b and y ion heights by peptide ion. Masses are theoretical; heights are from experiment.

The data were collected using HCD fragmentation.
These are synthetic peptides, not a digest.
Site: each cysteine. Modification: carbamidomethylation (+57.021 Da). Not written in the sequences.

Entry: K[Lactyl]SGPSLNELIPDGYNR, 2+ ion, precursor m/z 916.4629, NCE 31
288.155 4 b2
289.162 6 y2
345.177 7 b3
443.219 12 b8^2+
452.225 7 y3
509.247 30 y4
529.262 4 b5
642.346 3 b6
662.343 4 b12^2+
721.326 100 y6
744.378 18 y13^2+
756.389 3 b7
829.407 2 b15^2+
834.410 30 y7
885.431 2 b8
947.495 6 y8
998.515 6 b9
1076.537 7 y9
1111.599 1 b10
1190.580 9 y10
1323.679 2 b12
1487.749 7 y13
1544.770 1 y14

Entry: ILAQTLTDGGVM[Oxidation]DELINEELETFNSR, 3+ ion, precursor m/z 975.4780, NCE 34
175.119 95 y1
227.175 90 b2
262.151 9 y2
298.213 28 b3
376.194 24 y3
377.180 7 y6^2+
426.271 12 b4
1006.467 88 y17^2+
1250.081 100 y22^2+
1314.111 18 y23^2+
1349.629 69 y24^2+

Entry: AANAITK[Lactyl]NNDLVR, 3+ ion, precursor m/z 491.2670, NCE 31
143.081 59 b2
175.119 59 y1
194.139 3 y3^2+
257.124 63 b3
274.187 45 y2
328.162 69 b4
387.271 53 y3
428.730 1 b8^2+
441.246 29 b5
465.754 17 y7^2+
502.298 37 y4
516.278 18 y8^2+
542.293 3 b6
572.820 9 y9^2+
616.341 50 y5
649.341 1 b12^2+
730.384 100 y6
930.500 30 y7
970.495 1 b9
1031.548 27 y8
1144.632 1 y9
1215.669 1 y10

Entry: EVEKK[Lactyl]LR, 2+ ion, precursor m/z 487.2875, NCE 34
175.119 100 y1
229.118 66 b2
288.203 15 y2
358.161 19 b3
488.319 90 y3

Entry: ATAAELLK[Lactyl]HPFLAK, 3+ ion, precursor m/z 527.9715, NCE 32
147.113 44 y1
173.092 100 b2
218.150 35 y2
244.129 17 b3
288.181 4 y5^2+
331.234 11 y3
356.711 1 y6^2+
444.209 2 b5
456.769 8 y7^2+
478.302 17 y4
513.311 27 y8^2+
569.853 28 y9^2+
575.355 67 y5
634.374 40 y10^2+
669.893 21 y11^2+
705.411 43 y12^2+
712.414 56 y6
755.935 2 y13^2+
912.530 30 y7
1025.614 19 y8
1138.698 9 y9
1267.741 3 y10
1338.778 1 y11

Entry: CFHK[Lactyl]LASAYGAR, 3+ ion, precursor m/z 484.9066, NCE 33
175.119 100 y1
303.178 31 y3
379.686 25 b5^2+
466.241 48 y4
537.278 27 y5
624.310 60 y6
695.347 16 y7

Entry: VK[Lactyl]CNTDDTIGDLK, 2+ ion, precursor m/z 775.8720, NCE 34
147.113 33 y1
260.197 58 y2
300.192 100 b2
432.245 72 y4
503.711 9 b8^2+
545.329 30 y5
546.264 5 y10^2+
646.277 6 b11^2+
646.377 37 y6
761.404 35 y7
876.431 34 y8
977.479 33 y9
1091.521 63 y10
1291.547 43 b11

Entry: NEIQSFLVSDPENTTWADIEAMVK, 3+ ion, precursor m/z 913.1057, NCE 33
147.113 100 y1
244.093 86 b2
246.181 30 y2
357.177 47 b3
448.259 48 y4
690.385 56 y6
805.412 29 y7
876.450 45 y8
1062.529 60 y9

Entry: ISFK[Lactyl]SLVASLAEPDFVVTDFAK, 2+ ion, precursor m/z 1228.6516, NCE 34
147.113 9 y1
201.123 27 b2
218.150 21 y2
348.192 41 b3
365.218 72 y3
480.245 24 y4
548.308 24 b4
581.293 70 y5
635.340 14 b5
680.361 52 y6
748.424 15 b6
779.430 22 y7
847.492 6 b7
926.498 29 y8
1138.578 100 y10
1267.620 23 y11
1338.658 35 y12
1451.742 12 y13
1538.774 25 y14
1609.811 25 y15
1708.879 6 y16
1908.995 6 y18

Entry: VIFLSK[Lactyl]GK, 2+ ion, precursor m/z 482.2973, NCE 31
147.113 2 y1
204.134 7 y2
213.160 40 b2
246.145 1 y4^2+
302.687 1 y5^2+
360.228 6 b3
376.221 3 y6^2+
404.250 11 y3
473.312 1 b4
491.282 33 y4
604.366 30 y5
751.435 100 y6
864.519 8 y7

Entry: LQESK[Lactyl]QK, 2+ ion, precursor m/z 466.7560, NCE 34
147.113 11 y1
242.150 23 b2
275.171 32 y2
371.193 6 b3
458.225 3 b4
691.362 100 y5

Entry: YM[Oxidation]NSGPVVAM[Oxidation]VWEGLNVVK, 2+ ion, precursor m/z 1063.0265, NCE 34
147.113 42 y1
246.181 30 y2
311.106 100 b2
425.149 17 b3
459.293 37 y4
629.398 92 y6
758.441 48 y7
944.520 35 y8
1043.588 24 y9
1190.624 19 y10
1261.661 49 y11
1360.729 27 y12

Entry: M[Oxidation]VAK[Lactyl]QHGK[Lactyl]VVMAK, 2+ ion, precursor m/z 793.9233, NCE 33
147.113 100 y1
218.150 50 y2
247.111 34 b2
318.148 30 b3
349.190 54 y3
448.259 26 y4
518.264 16 b4
520.763 28 b8^2+
570.297 22 b9^2+
619.832 12 b10^2+
635.353 17 y10^2+
670.871 42 y11^2+
804.465 31 y7
941.524 36 y8
1069.582 17 y9
1139.588 18 b9
1238.656 20 b10
1269.698 19 y10
1340.735 27 y11

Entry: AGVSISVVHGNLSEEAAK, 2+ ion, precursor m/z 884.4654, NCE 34
129.066 2 b2
147.113 23 y1
218.150 27 y2
228.134 20 b3
289.187 25 y3
315.166 36 b4
418.230 18 y4
428.250 5 b5
515.282 8 b6
528.259 13 y10^2+
547.272 8 y5
577.794 4 y11^2+
627.328 4 y12^2+
634.304 14 y6
670.844 10 y13^2+
713.419 3 b8
727.386 6 y14^2+
740.376 3 b15^2+
747.388 8 y7
770.902 12 y15^2+
820.436 5 y16^2+
848.947 4 y17^2+
850.478 16 b9
861.431 10 y8
907.500 5 b10
918.453 76 y9
1021.543 6 b11
1055.512 100 y10
1134.627 9 b12
1154.580 57 y11
1253.648 21 y12
1340.680 59 y13
1350.701 8 b14
1453.765 8 y14
1479.744 8 b15
1540.797 8 y15
1550.781 8 b16
1621.818 5 b17